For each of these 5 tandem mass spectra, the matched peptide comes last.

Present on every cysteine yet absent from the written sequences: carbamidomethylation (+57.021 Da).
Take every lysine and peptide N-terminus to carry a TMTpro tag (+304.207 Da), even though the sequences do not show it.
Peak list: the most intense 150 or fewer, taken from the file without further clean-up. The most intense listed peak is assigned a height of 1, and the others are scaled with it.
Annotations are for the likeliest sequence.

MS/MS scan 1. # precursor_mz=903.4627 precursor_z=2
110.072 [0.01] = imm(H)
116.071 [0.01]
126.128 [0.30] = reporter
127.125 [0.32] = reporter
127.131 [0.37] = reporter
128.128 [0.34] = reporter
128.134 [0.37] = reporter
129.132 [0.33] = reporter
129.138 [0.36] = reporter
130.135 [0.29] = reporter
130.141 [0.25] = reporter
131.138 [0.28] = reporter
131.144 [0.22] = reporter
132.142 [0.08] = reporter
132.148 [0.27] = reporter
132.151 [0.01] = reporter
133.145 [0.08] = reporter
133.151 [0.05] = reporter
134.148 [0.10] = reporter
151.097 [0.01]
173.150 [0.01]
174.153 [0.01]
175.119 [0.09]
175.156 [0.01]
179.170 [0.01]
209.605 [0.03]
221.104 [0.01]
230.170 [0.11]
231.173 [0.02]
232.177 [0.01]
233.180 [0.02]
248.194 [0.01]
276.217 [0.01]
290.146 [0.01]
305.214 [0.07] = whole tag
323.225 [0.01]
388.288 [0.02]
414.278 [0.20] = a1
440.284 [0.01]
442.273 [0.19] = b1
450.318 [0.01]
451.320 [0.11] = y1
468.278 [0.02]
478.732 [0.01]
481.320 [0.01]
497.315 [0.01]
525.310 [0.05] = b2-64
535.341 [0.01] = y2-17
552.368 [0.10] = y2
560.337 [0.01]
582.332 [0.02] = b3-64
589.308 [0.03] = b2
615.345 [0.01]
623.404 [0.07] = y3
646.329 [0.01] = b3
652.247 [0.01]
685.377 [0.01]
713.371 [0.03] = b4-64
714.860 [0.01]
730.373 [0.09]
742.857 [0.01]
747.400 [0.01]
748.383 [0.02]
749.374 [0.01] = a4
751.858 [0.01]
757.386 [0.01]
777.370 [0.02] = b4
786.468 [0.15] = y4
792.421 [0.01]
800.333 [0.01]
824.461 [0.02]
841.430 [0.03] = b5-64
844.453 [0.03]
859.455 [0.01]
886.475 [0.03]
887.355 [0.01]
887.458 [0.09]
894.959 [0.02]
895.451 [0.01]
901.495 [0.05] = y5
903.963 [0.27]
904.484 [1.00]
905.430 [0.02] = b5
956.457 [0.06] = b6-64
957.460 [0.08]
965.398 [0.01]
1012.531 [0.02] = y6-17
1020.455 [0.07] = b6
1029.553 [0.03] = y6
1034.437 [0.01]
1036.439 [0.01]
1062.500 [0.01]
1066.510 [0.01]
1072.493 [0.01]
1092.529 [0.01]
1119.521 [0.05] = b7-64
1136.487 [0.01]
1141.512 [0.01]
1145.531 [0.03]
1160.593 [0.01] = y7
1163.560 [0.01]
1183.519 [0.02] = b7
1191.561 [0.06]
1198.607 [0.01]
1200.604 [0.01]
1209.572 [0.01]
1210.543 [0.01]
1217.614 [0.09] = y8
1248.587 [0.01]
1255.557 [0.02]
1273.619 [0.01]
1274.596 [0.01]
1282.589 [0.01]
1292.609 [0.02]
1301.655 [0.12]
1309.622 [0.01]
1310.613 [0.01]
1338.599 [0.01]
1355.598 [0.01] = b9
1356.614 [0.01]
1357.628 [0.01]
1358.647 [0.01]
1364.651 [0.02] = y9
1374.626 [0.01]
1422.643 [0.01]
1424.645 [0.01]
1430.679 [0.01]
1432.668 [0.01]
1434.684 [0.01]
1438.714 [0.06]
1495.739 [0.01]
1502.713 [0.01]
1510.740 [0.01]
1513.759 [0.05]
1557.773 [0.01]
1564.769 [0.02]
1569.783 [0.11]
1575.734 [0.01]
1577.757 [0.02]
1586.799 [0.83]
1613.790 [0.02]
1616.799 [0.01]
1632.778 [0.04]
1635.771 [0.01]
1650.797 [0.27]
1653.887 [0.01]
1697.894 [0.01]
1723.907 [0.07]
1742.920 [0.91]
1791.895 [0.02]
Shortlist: {"HM[Oxidation]GMQDYATK": "confident, 99%"}
Formula: C65[13C]14H126N16[15N]4O23S2; Calculated monoisotopic mass: 1804.9097 Da; Mass error: +0.6 ppm; Intensity explained: 53%; Source protein: Isocitrate dehydrogenase [NAD] subunit, mitochondrial (IDH3A, A0A9F3QTZ4)

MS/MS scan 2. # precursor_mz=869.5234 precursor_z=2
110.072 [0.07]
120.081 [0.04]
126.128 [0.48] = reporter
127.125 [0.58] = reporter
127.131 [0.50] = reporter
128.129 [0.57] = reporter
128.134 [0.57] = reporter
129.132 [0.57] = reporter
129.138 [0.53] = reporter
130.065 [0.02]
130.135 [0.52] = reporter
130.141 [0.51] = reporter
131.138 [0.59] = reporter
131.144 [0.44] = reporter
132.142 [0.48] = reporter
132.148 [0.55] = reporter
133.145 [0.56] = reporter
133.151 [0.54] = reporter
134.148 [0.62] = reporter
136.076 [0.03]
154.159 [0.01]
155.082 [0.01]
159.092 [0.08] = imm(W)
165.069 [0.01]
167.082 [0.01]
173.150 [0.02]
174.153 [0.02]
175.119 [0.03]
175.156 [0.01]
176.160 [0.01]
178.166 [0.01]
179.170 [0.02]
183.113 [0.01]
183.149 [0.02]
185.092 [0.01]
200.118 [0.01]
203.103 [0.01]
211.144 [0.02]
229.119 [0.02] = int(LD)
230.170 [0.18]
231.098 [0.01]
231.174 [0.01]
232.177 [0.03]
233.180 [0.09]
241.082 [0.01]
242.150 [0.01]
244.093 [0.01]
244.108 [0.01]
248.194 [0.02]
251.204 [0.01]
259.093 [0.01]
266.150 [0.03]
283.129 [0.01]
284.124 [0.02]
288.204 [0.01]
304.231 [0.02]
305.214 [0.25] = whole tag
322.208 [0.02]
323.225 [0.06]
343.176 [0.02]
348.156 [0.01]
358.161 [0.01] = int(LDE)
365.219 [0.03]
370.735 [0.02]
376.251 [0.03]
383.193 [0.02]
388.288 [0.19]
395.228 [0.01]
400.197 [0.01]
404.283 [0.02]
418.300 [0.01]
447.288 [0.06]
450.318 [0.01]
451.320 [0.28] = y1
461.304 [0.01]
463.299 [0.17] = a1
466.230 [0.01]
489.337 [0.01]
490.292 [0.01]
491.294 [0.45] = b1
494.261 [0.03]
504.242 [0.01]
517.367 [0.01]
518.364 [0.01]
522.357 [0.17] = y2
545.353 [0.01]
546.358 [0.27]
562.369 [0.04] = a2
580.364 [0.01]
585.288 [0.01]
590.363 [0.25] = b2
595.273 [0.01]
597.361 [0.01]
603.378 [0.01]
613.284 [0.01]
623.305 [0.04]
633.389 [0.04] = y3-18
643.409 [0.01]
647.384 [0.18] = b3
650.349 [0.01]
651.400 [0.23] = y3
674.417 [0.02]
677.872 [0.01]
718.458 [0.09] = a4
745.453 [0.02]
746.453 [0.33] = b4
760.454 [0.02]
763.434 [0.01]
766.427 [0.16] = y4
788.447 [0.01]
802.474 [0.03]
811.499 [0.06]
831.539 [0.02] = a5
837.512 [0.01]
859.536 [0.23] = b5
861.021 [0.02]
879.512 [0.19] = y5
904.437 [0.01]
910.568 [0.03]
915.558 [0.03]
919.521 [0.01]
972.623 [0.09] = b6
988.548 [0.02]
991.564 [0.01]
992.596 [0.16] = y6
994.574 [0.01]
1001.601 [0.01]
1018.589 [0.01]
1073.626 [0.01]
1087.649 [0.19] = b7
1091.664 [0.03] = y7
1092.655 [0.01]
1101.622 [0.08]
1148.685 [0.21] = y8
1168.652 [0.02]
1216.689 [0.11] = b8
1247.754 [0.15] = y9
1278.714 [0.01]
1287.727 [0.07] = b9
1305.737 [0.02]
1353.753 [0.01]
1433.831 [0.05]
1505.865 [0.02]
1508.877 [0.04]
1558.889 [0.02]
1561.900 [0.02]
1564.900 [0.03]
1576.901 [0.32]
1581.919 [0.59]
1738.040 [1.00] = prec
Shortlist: {"WVGVILDEAK": "confident, 99%"}
Formula: C69[13C]14H134N14[15N]4O21; Calculated monoisotopic mass: 1737.0322 Da; Mass error: +0.0 ppm; Intensity explained: 80%; Source protein: Dynactin subunit 1 (DCTN1, A0A9F5JBJ0)

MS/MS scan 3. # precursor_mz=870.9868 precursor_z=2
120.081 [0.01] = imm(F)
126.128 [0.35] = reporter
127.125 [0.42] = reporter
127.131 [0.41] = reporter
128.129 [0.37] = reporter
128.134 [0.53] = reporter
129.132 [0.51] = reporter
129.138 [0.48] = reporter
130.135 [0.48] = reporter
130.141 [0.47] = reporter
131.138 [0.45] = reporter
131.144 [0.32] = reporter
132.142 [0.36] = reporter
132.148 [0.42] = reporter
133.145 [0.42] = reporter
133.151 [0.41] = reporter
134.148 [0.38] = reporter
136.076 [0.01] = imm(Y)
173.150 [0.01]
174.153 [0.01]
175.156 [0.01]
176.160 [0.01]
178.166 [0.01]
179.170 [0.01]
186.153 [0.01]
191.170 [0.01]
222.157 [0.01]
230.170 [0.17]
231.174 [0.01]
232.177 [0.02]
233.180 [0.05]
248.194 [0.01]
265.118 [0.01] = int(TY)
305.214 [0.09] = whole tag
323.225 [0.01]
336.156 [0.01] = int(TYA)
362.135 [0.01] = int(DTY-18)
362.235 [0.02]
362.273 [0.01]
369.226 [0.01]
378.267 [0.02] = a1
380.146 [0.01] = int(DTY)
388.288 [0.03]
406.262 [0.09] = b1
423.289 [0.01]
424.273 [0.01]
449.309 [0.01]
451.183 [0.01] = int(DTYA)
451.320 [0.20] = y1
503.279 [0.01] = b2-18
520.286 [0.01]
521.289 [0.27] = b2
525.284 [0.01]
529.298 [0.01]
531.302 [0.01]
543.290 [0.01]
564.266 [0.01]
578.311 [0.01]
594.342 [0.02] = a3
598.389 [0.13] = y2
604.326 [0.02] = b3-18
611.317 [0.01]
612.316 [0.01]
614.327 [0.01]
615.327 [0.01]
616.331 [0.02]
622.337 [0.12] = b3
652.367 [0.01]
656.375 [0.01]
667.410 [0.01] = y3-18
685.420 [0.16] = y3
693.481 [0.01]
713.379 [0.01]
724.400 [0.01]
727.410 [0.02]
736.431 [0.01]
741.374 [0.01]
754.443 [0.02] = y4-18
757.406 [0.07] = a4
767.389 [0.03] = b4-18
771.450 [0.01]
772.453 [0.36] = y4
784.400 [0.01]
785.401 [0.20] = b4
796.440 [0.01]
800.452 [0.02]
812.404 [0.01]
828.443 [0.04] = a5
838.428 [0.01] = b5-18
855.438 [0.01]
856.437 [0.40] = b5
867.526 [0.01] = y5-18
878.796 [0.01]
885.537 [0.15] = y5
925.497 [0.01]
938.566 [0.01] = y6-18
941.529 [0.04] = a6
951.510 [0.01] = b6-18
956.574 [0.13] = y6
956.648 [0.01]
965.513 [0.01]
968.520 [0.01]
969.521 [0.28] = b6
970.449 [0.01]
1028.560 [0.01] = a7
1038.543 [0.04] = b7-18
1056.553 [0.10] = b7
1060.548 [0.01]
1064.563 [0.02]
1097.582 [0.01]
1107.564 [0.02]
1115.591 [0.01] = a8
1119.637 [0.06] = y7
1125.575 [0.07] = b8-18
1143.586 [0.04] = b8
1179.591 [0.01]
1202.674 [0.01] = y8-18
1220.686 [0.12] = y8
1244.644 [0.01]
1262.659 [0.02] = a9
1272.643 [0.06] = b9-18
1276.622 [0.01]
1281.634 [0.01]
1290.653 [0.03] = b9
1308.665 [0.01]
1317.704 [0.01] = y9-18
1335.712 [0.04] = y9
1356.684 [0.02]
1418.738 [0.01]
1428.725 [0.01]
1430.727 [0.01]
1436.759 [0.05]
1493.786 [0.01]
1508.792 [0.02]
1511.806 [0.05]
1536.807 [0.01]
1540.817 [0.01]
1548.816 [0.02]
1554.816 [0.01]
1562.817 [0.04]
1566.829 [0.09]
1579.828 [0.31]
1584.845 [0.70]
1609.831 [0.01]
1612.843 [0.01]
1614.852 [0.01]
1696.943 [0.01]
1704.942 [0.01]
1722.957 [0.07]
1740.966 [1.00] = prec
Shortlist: {"TDTYAISSFK": "confident, 99%"}
Formula: C67[13C]14H127N13[15N]4O24; Calculated monoisotopic mass: 1739.9591 Da; Mass error: -0.0 ppm; Intensity explained: 84%; Source protein: Titin (TTN, A0A9F5I8Y1)

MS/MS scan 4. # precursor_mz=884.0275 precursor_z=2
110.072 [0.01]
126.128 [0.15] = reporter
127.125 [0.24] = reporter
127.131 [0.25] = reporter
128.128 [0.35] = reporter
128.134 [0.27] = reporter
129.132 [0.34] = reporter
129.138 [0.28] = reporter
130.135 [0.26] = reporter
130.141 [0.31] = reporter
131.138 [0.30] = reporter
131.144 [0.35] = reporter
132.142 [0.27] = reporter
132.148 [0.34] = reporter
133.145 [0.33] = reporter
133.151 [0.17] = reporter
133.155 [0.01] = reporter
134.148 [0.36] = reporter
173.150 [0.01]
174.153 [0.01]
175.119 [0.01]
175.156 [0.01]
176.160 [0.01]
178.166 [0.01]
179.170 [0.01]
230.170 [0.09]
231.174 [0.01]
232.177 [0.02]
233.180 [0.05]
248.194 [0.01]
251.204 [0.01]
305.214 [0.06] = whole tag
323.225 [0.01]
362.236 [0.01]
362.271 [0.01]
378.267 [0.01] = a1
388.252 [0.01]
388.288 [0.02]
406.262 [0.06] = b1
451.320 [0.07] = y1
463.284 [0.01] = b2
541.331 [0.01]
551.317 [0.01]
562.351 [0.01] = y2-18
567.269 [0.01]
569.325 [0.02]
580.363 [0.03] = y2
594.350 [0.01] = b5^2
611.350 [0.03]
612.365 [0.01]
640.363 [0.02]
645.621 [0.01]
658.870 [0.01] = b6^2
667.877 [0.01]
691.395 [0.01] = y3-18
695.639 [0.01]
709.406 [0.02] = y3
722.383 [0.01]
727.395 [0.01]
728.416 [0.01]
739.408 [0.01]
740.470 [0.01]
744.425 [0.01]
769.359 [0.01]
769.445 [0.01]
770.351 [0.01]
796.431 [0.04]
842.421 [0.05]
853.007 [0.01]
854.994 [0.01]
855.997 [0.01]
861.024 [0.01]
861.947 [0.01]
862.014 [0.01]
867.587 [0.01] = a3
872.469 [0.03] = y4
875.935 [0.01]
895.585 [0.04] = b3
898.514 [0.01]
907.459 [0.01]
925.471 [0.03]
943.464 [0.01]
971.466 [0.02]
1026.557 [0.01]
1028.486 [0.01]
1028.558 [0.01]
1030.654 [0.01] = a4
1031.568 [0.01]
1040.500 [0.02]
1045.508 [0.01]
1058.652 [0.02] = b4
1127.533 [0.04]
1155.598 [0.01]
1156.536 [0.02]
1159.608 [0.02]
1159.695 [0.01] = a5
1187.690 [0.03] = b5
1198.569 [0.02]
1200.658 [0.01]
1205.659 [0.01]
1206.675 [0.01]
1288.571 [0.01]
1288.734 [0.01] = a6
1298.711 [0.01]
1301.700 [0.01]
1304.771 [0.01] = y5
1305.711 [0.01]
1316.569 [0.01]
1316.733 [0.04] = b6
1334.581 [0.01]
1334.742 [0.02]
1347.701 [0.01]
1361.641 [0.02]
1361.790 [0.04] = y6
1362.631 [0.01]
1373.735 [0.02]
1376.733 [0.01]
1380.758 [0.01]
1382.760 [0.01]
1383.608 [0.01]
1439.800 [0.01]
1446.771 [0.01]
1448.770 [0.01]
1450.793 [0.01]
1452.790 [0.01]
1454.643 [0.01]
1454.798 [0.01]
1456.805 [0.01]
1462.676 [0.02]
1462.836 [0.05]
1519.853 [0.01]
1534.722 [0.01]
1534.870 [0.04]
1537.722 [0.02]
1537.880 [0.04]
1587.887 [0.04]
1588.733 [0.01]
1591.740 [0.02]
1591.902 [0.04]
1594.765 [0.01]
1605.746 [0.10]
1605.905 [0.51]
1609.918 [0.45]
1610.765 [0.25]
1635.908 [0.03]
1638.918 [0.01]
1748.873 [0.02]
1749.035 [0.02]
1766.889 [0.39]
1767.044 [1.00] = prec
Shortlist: {"TGKYEEK": "probable, 90%"}
Formula: C61[13C]21H134N12[15N]6O23; Calculated monoisotopic mass: 1766.0396 Da; Mass error: +0.5 ppm; Intensity explained: 66%; Source protein: Calnexin (CANX, A0A9F5N0B8)

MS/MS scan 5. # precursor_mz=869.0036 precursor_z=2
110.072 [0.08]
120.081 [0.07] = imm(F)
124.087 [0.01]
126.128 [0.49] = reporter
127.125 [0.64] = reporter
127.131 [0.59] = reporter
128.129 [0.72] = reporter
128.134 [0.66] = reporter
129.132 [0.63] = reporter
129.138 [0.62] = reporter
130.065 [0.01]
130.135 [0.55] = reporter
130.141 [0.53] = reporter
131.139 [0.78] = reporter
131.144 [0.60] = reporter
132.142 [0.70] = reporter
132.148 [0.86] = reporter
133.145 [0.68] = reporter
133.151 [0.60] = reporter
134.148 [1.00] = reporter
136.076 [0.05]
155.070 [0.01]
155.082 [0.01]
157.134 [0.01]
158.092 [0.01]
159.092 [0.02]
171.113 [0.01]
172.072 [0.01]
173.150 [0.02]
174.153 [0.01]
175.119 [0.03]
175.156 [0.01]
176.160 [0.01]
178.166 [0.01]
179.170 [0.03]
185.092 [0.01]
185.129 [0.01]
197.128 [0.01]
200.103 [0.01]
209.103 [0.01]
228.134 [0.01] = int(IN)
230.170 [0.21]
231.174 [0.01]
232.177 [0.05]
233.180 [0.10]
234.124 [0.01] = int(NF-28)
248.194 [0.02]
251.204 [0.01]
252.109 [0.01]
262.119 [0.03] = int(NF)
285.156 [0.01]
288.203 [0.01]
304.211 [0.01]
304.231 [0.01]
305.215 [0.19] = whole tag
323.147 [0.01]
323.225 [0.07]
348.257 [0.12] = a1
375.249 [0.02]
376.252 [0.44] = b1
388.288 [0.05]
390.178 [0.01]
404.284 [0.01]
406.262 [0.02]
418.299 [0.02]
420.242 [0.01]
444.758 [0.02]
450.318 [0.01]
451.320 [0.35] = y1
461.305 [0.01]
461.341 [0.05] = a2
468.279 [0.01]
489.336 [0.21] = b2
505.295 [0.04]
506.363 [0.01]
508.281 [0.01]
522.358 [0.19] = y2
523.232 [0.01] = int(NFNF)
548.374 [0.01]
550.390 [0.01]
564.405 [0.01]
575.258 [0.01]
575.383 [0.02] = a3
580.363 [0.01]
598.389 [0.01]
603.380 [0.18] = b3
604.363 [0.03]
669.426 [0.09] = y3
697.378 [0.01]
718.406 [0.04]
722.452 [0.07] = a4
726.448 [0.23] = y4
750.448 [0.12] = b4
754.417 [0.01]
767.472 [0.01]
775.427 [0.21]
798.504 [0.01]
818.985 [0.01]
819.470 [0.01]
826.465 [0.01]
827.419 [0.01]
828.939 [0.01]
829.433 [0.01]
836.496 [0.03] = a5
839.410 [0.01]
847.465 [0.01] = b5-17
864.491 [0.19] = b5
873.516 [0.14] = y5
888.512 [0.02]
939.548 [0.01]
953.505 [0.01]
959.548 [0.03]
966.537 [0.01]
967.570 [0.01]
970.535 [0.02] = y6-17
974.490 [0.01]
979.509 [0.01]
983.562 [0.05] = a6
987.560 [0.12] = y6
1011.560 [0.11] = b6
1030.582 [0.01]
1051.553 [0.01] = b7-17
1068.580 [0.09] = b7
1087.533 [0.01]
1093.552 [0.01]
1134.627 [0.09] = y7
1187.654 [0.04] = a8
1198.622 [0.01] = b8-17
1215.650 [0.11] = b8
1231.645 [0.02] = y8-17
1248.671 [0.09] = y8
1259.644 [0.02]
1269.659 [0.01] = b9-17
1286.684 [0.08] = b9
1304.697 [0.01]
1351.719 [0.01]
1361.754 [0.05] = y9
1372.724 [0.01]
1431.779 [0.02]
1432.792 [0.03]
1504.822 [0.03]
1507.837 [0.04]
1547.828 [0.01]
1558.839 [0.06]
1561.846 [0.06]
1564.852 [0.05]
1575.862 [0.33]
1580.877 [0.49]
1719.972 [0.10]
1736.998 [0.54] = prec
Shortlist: {"AINFNFGFAK": "confident, 99%"}
Formula: C71[13C]14H127N15[15N]4O19; Calculated monoisotopic mass: 1735.9907 Da; Mass error: +1.1 ppm; Intensity explained: 83%; Source protein: Glutamine--tRNA ligase (QARS, A0A9F2WF58)

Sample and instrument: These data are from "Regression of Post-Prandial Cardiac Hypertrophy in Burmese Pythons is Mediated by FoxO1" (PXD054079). Source organism: Python bivittatus. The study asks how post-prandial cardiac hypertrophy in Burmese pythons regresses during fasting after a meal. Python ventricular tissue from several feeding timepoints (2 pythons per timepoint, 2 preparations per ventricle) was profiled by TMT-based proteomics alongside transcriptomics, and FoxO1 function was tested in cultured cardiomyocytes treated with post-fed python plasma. The peptides result from digestion with trypsin. Instrument = Q Exactive HF-X. Charge deconvolution was applied to those fragments whose charge was readable.